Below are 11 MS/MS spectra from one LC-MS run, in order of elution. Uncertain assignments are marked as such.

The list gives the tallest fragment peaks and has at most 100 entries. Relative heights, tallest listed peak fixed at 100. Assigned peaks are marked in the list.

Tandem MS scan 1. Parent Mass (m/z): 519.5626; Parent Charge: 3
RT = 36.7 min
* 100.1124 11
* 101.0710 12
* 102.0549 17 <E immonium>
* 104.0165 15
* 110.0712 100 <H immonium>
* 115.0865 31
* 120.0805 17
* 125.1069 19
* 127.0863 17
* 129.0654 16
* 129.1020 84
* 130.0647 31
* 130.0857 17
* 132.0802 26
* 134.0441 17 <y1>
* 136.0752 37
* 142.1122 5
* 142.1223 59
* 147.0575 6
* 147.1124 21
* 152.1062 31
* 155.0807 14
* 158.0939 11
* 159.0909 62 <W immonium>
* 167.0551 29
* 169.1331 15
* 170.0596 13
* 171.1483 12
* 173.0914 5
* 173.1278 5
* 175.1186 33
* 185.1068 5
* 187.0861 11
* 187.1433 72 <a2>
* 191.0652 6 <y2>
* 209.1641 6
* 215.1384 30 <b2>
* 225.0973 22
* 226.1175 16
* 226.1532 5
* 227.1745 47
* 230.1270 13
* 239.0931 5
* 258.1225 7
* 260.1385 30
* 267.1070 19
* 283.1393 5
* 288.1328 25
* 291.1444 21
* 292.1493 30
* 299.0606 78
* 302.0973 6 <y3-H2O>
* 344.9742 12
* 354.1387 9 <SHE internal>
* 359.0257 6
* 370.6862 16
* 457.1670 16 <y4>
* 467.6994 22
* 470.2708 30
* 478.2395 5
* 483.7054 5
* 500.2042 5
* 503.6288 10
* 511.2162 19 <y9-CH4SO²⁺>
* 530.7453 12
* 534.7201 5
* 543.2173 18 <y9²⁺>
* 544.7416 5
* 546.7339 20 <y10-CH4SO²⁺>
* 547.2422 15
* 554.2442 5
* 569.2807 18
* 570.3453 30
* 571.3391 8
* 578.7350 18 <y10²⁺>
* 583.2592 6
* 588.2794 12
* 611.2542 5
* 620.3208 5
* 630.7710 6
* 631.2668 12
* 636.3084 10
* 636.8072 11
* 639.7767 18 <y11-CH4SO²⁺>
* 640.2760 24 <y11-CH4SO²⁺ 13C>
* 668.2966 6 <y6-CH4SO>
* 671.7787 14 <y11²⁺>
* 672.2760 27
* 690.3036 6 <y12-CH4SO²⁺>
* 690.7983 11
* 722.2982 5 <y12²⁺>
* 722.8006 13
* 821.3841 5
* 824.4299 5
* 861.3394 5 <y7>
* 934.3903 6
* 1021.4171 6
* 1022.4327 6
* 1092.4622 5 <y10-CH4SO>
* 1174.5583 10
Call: LTWASHEKM(ox)HEGD
Probability: 95%
Other candidates: -
Mods: oxidation on M9
Protein's organism: Homo sapiens
Observed mass: 1555.666 Da
Cleavage: one end was not made by the enzyme
Order not fixed by the main ion series: S5-H6, E7-M9, H10-E11

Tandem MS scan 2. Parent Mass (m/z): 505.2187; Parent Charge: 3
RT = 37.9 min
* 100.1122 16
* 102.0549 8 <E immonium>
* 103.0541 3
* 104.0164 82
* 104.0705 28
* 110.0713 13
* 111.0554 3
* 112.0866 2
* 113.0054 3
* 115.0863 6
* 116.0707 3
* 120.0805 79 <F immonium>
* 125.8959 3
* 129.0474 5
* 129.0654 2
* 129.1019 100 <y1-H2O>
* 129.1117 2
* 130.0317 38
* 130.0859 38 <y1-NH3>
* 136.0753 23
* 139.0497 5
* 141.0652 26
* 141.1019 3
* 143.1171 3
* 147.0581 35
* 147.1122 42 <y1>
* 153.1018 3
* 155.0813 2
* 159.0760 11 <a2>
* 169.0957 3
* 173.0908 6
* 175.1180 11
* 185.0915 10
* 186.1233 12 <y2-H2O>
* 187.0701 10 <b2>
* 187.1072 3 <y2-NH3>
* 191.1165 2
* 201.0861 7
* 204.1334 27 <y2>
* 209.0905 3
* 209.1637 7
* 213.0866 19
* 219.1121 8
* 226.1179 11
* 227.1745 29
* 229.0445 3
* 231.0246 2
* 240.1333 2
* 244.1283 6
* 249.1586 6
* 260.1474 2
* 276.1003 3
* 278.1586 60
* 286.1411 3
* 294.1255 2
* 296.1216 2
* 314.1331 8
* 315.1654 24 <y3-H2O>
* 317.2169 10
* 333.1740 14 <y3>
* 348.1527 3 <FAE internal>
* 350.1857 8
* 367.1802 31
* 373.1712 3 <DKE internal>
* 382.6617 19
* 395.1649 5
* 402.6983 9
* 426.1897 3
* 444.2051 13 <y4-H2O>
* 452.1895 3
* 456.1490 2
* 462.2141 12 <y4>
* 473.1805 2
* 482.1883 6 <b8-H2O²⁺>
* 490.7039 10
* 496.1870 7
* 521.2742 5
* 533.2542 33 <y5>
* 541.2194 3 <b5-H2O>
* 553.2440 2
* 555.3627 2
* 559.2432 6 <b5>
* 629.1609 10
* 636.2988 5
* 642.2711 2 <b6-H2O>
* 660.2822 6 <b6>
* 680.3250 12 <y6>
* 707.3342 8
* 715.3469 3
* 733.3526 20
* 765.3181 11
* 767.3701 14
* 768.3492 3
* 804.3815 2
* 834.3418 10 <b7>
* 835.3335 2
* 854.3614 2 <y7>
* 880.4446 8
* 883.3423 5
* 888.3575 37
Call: ADDKETC(pam)FAEEGK
Probability: 90%
Other candidates: -
Mods: propionamide on C7
Protein's organism: Homo sapiens
Observed mass: 1512.634 Da
Order not fixed by the main ion series: A1-D2, D3-E5

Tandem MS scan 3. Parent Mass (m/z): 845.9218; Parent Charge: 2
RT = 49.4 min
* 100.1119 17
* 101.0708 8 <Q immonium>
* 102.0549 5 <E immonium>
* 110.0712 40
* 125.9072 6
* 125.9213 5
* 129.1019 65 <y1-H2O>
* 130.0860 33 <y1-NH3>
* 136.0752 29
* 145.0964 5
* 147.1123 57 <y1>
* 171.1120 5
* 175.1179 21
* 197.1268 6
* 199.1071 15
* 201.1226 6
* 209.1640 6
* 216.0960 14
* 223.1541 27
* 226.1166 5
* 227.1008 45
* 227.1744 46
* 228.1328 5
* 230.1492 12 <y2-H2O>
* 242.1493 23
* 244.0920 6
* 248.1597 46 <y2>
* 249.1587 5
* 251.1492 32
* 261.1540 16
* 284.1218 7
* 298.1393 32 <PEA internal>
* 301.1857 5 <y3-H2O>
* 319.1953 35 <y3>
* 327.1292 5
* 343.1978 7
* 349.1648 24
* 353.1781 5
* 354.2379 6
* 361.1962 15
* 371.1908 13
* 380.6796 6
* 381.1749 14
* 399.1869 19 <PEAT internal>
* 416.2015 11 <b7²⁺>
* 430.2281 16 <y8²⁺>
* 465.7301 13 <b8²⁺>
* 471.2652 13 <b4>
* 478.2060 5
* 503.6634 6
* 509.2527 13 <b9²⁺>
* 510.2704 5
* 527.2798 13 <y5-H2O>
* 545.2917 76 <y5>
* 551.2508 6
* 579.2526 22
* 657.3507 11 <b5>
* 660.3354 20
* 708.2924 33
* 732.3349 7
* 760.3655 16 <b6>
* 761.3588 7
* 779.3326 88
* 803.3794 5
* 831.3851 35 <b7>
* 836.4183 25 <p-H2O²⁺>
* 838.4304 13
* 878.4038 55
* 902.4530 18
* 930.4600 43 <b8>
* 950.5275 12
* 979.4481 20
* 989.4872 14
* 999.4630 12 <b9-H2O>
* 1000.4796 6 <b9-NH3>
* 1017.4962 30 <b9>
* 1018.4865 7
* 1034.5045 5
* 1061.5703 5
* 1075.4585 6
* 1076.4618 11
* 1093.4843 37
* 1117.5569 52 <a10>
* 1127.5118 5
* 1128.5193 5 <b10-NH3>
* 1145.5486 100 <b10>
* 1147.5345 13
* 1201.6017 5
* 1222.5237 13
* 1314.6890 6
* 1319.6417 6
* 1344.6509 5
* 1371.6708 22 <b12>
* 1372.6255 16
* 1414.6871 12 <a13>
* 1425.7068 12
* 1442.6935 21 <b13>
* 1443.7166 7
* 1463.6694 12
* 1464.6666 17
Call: RSVQWCAVSQPEATK picked at isotope +1
Probability: 99%
Other candidates: -
Mods: none
Protein's organism: Homo sapiens
Observed mass: 1689.829 Da (M+1 peak)
Order not fixed by the main ion series: R1-Q4, P11-E12

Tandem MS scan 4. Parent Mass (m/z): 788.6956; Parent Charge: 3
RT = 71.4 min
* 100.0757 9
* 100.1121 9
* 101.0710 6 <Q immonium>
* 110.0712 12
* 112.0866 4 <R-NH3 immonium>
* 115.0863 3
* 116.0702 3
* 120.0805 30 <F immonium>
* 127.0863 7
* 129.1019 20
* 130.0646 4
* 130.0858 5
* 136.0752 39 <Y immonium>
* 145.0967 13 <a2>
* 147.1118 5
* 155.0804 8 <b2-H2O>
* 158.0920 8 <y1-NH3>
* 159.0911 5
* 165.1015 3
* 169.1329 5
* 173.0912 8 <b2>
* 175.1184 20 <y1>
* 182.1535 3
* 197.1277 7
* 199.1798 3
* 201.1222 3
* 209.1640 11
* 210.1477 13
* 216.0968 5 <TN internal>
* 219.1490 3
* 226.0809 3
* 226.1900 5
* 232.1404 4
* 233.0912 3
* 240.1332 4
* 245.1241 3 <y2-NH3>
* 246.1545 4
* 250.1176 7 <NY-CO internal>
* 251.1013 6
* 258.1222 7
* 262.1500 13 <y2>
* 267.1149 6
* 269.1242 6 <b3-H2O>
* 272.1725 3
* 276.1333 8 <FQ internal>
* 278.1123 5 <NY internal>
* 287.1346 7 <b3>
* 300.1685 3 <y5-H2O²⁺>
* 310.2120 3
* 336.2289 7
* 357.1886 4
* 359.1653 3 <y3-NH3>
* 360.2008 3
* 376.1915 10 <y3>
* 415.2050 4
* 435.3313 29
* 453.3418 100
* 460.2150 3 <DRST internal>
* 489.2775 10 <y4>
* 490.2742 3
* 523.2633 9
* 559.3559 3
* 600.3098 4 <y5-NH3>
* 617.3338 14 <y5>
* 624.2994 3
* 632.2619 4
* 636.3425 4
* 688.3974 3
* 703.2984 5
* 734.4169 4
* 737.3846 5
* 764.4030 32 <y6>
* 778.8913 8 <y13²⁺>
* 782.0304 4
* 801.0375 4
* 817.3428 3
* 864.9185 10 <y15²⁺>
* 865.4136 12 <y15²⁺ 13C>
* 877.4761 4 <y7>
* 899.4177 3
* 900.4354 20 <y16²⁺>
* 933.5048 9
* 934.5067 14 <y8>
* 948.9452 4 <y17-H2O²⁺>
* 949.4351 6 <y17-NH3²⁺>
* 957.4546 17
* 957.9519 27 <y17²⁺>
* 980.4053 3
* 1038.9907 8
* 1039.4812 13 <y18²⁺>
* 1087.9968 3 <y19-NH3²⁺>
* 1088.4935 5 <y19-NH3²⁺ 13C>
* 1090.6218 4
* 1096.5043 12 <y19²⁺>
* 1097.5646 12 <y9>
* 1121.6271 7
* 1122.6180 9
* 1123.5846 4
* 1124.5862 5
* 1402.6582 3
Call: ATNYN(deam)AGDRSTDYGIFQINSR
Probability: 95%
Other candidates: -
Mods: deamidation on N5
Protein's organism: Homo sapiens
Observed mass: 2363.065 Da
Order not fixed by the main ion series: A1-T2, G7-D8, R9-D12

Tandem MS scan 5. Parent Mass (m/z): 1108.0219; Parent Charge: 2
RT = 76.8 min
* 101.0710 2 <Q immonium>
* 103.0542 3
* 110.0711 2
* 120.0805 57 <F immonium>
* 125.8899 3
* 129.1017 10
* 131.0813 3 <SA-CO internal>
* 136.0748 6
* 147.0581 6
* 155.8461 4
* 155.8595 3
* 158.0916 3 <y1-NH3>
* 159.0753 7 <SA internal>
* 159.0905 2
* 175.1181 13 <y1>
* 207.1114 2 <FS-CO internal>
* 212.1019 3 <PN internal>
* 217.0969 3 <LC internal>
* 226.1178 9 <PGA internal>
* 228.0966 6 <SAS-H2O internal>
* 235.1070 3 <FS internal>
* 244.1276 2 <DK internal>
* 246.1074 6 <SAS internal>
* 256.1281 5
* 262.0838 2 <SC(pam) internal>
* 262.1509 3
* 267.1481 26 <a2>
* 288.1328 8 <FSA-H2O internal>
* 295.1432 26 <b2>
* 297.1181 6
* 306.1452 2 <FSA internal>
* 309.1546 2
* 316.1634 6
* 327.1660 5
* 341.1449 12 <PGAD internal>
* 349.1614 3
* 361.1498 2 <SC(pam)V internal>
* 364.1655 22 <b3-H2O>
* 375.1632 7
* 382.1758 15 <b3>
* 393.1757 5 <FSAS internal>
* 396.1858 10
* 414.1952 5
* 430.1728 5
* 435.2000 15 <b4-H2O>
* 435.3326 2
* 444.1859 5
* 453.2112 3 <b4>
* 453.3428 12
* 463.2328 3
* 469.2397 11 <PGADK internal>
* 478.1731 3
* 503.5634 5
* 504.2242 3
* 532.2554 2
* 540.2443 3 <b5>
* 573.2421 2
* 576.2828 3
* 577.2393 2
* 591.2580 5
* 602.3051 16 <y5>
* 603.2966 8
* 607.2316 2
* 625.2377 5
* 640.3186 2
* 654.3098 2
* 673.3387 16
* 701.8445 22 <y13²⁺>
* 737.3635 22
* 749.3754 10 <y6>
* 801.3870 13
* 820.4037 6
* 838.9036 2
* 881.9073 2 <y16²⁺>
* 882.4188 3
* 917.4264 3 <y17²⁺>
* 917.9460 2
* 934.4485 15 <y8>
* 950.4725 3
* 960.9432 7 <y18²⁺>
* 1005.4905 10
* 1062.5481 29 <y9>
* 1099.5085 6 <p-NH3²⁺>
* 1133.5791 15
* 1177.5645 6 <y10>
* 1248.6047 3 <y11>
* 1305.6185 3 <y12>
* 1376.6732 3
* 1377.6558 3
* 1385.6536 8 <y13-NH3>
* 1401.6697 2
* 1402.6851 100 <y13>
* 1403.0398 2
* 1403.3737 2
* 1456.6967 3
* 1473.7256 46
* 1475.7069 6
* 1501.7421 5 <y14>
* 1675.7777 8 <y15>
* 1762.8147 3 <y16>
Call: FFSASC(pam)VPGADKGQFPNLCR
Probability: 70%
Other candidates: -
Observed mass: 2214.029 Da

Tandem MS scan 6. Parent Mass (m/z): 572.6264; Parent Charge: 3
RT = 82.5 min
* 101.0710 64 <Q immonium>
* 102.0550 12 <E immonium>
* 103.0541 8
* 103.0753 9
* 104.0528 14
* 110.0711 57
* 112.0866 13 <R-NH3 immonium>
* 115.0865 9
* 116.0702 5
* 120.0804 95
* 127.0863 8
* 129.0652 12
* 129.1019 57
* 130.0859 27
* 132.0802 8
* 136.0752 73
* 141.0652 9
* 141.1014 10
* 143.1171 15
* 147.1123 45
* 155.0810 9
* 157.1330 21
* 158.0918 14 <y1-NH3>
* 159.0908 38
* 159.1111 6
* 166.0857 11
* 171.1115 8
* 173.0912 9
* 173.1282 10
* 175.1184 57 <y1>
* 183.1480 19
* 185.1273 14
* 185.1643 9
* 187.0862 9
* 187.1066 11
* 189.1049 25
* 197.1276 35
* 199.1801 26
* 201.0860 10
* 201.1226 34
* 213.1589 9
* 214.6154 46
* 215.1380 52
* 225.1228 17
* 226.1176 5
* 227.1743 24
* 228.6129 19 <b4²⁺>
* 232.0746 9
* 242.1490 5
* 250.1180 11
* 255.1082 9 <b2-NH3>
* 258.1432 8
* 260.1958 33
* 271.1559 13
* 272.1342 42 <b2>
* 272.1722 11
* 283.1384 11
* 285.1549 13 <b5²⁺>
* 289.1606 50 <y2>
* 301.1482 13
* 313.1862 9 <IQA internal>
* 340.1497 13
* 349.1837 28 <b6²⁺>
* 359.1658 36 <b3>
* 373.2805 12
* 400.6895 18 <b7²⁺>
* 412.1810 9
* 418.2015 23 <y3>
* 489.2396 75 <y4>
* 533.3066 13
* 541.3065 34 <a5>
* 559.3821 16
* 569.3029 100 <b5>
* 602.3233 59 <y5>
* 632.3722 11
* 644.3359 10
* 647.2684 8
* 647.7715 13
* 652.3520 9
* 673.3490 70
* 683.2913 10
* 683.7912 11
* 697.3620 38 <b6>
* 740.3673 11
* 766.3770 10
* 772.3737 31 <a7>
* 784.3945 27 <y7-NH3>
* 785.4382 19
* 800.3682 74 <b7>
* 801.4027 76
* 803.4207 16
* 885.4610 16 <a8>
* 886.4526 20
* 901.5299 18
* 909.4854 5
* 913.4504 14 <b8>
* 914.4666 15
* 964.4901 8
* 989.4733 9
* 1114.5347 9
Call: RDSPIQCIQAIAENR picked at isotope +2
Probability: 99%
Other candidates: -
Mods: none
Protein's organism: Homo sapiens
Observed mass: 1714.857 Da (M+2 peak)
Order not fixed by the main ion series: R1-D2, Q9-A10

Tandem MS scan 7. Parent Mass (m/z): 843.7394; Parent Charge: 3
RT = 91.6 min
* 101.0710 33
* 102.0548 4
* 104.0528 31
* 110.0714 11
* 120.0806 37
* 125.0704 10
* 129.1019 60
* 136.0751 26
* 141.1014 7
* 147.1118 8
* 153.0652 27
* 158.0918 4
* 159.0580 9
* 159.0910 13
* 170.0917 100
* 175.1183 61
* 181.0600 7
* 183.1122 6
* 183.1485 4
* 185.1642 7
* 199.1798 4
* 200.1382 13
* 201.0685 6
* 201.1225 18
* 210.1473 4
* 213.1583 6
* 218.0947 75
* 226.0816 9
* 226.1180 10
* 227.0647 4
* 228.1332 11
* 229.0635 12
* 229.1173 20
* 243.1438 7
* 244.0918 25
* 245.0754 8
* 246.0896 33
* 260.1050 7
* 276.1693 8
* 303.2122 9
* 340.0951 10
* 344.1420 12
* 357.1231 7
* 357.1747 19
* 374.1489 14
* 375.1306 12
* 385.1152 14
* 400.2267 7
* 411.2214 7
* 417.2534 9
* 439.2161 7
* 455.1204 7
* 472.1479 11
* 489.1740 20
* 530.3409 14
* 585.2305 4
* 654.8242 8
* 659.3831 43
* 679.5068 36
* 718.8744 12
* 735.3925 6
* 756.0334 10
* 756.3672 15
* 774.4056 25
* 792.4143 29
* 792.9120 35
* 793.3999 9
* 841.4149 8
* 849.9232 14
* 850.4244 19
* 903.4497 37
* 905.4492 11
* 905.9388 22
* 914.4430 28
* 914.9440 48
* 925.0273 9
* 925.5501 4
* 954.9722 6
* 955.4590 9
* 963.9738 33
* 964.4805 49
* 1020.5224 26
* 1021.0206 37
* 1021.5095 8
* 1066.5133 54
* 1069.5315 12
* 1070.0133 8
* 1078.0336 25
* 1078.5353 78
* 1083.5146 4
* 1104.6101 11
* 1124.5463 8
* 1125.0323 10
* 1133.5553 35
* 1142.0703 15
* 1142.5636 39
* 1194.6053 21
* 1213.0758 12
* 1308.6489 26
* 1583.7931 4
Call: unidentified
Observed mass: 2528.196 Da

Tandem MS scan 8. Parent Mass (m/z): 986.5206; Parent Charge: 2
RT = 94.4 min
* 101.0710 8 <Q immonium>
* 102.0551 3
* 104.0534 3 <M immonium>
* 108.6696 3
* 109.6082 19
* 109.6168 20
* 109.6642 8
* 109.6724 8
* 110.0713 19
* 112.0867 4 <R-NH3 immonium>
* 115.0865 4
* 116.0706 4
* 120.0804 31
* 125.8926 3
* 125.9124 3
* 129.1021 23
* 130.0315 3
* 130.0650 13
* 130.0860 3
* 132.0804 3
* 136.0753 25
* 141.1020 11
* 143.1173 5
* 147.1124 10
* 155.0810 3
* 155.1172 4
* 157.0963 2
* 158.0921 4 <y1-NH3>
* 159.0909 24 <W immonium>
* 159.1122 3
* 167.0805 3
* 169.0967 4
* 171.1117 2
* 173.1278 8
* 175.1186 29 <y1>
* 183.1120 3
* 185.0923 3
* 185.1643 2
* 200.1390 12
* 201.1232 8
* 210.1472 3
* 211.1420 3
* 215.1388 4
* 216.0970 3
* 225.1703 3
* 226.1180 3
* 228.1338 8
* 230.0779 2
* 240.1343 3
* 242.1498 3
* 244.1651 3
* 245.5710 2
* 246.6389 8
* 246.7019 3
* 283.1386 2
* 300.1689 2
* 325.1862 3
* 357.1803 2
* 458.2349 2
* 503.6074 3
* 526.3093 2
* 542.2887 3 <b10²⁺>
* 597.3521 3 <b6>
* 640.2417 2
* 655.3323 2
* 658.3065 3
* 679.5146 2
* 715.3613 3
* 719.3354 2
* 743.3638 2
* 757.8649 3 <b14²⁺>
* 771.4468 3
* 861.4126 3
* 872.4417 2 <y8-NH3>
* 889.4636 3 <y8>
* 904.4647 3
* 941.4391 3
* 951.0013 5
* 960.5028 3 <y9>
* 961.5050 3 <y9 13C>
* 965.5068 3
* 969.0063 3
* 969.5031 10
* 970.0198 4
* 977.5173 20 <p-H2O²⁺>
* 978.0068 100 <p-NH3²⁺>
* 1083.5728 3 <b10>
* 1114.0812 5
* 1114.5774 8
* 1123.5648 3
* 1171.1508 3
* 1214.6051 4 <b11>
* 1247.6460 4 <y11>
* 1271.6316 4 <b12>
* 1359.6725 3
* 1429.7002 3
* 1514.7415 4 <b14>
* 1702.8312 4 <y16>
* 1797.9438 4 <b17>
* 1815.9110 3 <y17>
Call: RLGNGVQC(pam)LAMGWGLLGR
Probability: 75%
Other candidates: -
Observed mass: 1971.027 Da

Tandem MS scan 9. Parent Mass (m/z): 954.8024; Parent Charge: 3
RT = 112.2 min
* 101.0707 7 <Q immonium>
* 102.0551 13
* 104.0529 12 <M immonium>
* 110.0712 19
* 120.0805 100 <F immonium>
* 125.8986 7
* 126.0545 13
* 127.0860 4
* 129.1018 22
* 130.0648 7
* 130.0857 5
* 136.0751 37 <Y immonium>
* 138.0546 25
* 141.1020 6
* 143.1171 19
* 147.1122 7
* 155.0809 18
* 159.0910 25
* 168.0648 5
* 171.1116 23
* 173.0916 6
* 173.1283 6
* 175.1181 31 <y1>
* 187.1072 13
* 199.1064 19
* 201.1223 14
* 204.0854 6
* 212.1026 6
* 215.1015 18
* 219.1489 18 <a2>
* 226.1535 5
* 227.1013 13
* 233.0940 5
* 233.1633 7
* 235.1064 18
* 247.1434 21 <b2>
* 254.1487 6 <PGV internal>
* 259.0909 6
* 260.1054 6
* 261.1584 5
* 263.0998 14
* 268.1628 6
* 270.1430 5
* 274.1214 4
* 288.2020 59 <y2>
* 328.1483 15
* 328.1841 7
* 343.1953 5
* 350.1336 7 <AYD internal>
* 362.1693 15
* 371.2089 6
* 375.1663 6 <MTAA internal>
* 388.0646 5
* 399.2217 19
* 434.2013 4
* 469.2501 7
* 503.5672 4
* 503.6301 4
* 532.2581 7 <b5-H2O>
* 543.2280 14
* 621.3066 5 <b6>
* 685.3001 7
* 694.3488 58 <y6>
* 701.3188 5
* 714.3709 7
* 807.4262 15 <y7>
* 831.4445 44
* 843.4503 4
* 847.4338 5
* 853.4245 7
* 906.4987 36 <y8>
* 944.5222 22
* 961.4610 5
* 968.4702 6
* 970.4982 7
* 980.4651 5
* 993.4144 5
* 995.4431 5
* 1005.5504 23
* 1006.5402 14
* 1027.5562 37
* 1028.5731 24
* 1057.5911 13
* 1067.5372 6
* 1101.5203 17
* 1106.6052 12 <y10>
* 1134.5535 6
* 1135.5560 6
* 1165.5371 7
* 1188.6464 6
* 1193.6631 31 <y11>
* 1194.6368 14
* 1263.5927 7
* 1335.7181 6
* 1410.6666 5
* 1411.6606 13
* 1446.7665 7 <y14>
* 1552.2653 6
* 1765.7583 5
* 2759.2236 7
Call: FVMTAASCFQSQNPGVSTVVLGAYDLR picked at isotope +1
Probability: 90%
Other candidates: -
Mods: none
Protein's organism: Homo sapiens
Observed mass: 2861.385 Da (M+1 peak)
Order not fixed by the main ion series: F1-V2, M3-A6, S7-N13, P14-V16, T18-V19, G22-D25

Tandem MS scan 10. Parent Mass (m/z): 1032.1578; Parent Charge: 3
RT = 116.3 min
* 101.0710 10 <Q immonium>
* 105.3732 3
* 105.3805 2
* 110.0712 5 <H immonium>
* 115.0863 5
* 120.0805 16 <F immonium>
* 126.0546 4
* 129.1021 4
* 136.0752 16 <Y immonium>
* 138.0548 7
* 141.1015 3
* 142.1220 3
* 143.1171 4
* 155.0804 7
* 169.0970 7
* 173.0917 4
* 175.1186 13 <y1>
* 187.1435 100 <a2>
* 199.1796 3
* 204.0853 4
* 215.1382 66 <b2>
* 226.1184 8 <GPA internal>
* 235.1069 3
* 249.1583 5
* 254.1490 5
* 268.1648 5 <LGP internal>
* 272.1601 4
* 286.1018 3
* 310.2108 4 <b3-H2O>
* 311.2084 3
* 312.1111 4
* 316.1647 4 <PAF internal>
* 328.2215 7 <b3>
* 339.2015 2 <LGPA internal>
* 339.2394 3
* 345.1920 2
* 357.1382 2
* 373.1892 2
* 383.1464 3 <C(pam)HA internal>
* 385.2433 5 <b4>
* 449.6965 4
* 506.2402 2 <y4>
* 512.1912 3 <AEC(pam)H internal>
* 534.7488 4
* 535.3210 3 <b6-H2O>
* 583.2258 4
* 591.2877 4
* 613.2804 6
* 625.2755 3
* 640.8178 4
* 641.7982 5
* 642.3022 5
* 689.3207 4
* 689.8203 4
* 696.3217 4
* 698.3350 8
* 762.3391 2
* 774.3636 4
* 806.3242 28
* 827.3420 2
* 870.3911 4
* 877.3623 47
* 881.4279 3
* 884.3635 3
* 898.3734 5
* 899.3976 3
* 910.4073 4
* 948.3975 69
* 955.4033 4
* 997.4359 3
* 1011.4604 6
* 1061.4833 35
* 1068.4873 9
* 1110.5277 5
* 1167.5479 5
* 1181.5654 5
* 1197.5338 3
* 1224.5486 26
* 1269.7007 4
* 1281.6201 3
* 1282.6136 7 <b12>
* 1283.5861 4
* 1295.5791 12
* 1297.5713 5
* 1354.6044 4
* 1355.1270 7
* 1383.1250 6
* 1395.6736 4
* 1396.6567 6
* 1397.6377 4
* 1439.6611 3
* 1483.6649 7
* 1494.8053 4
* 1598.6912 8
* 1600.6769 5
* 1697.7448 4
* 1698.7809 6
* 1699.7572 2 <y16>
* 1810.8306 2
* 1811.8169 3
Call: TLLGPAFAEC(pam)HALVDSTAYLAACAQDLCR
Probability: 25%
Other candidates: -
Observed mass: 3093.452 Da

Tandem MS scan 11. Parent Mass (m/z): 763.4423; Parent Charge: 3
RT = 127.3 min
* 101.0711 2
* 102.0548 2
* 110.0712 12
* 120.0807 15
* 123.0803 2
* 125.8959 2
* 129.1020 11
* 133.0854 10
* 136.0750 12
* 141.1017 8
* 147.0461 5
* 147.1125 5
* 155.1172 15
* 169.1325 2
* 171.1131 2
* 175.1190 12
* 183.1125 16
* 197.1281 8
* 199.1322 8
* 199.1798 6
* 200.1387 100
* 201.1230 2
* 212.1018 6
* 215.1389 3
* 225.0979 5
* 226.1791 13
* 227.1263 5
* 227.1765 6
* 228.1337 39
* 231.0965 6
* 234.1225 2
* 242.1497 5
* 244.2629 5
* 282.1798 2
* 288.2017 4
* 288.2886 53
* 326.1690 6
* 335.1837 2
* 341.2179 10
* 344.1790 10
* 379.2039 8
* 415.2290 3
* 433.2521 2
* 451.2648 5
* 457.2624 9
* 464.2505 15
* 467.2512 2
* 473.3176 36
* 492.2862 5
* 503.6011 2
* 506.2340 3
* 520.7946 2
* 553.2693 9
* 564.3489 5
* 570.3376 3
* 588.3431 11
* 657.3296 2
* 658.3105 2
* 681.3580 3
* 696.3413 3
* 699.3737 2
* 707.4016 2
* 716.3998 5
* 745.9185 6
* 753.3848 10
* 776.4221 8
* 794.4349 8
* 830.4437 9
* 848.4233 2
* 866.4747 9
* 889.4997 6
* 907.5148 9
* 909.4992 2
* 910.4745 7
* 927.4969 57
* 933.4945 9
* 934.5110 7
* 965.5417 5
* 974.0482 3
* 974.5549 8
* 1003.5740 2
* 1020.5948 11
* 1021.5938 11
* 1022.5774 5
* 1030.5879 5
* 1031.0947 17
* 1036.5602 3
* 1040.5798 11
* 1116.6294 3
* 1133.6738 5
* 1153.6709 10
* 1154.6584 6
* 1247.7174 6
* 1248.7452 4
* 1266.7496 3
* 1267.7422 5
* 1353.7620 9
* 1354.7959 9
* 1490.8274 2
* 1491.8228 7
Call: no peptide assigned
Observed mass: 2287.305 Da

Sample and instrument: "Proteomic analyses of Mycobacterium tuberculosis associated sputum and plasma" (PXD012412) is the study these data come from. The study's record names Mycobacterium tuberculosis and Homo sapiens. Sample details: extract: FASP tryptic digest. Cleaved with trypsin. Spectra from Q Exactive, fragmentation method HCD.